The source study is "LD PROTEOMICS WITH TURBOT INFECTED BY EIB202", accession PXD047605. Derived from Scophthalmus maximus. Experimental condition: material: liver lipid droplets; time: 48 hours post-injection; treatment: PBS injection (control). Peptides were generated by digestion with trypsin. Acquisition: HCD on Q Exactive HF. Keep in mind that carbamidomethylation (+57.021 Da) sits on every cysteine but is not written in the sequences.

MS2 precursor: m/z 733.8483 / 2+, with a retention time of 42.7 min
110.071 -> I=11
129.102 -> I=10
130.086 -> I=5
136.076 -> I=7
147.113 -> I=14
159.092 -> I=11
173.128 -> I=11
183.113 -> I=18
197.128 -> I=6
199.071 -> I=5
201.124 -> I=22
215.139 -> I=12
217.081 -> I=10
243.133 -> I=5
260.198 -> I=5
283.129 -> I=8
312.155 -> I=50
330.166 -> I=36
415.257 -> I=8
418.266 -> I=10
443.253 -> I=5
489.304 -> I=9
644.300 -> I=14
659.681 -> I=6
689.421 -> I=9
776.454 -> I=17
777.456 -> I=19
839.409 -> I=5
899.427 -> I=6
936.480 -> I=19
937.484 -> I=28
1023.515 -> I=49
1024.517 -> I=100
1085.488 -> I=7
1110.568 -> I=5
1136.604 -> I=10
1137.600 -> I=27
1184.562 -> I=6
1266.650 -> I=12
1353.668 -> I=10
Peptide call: RDDSVAPGTWVTY
Probability correct: 60%
Alternative assignments: something unlisted (40%)
Fragment ions:
- 136.076: imm(Y)
- 159.092: imm(W)
- 283.129: y2
- 644.300: b6
- 899.427: b9
- 1085.488: b10
- 1184.562: b11